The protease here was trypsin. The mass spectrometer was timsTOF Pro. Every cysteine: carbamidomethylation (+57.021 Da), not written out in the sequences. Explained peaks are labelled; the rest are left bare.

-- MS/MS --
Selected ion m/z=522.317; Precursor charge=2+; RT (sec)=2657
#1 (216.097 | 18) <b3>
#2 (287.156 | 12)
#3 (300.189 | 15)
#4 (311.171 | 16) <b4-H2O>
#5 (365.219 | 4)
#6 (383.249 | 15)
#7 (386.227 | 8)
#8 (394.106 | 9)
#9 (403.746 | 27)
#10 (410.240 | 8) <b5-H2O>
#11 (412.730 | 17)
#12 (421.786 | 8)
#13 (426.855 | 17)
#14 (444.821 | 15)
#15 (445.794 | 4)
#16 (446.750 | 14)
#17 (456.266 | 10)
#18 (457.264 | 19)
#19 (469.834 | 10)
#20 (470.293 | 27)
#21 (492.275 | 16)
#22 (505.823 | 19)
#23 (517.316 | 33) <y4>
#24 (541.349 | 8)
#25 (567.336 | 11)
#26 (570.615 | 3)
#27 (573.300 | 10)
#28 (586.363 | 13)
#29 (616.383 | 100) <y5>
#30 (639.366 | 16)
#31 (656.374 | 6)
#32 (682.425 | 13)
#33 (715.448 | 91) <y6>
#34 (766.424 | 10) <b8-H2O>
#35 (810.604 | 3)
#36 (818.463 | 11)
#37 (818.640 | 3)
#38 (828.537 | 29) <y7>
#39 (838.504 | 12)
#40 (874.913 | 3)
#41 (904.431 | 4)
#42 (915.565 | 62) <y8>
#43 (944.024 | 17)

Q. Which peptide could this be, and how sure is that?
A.
* GASLVVWAIK [99%]

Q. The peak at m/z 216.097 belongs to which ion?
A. m/z 216.097 corresponds to b3, i.e. the first 3 residues (GAS), charge 1+.